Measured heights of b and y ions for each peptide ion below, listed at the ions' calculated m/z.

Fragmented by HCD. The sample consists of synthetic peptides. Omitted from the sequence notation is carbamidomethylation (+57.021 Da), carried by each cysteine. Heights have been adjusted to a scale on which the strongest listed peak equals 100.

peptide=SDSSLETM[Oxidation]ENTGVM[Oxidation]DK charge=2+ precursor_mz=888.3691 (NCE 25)
147.11 7 y_1
203.07 9 b_2
262.14 18 y_2
290.10 10 b_3
377.13 15 b_4
409.18 51 y_3
490.21 22 b_5
508.24 9 y_4
565.27 37 y_5
579.24 6 y_10^2+
619.26 26 b_6
643.77 4 y_11^2+
666.31 26 y_6
700.31 18 y_12^2+
720.30 11 b_7
743.82 13 y_13^2+
780.36 28 y_7
787.34 21 y_14^2+
844.85 2 y_15^2+
867.34 8 b_8
909.40 36 y_8
996.38 9 b_9
1056.43 39 y_9
1110.43 8 b_10
1157.48 100 y_10
1211.47 10 b_11
1268.49 14 b_12
1286.52 78 y_11
1367.56 8 b_13
1399.61 14 y_12
1486.64 4 y_13
1514.60 3 b_14
1573.67 1 y_14
1629.63 3 b_15

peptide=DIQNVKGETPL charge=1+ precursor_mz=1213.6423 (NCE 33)
229.12 15 b_2
229.15 8 y_2
330.20 3 y_3
357.18 49 b_3
471.22 100 b_4
570.29 71 b_5
644.36 52 y_6
698.38 2 b_6
743.43 7 y_7
755.40 22 b_7
857.47 4 y_8
884.45 35 b_8
985.49 28 b_9
1098.62 2 y_10

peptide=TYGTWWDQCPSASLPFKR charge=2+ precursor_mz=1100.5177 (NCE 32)
175.12 19 y_1
265.12 11 b_2
303.21 4 y_2
322.14 9 b_3
423.19 12 b_4
547.34 55 y_4
609.27 7 b_5
660.42 12 y_5
703.35 4 y_12^2+
747.45 19 y_6
796.39 10 y_13^2+
818.49 6 y_7
889.43 8 y_14^2+
905.52 7 y_8
910.37 5 b_7
939.95 6 y_15^2+
968.46 12 y_16^2+
1002.57 100 y_9
1049.99 4 y_17^2+
1162.60 49 y_10
1198.46 3 b_9
1290.66 39 y_11
1405.69 54 y_12
1591.77 42 y_13
1777.85 6 y_14

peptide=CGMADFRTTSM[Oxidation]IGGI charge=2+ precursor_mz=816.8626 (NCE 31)
132.10 20 y_1
189.12 16 y_2
218.06 69 b_2
246.14 23 y_3
349.10 100 b_3
359.23 24 y_4
420.14 15 b_4
535.16 19 b_5
564.23 15 b_10^2+
637.75 45 b_11^2+
694.29 4 b_12^2+
722.80 5 b_13^2+
838.33 11 b_7
951.49 5 y_9
1040.43 23 b_9
1098.56 20 y_10
1127.46 18 b_10
1213.59 19 y_11
1274.50 37 b_11
1284.63 18 y_12

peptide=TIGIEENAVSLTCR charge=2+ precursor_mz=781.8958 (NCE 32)
175.12 93 y_1
215.14 100 b_2
272.16 100 b_3
335.15 13 y_2
385.24 9 b_4
436.20 30 y_3
549.28 20 y_4
636.31 100 y_5
735.38 66 y_6
757.37 15 b_7
806.42 40 y_7
920.46 63 y_8
927.48 22 b_9
1049.50 58 y_9
1178.55 88 y_10
1348.65 94 y_12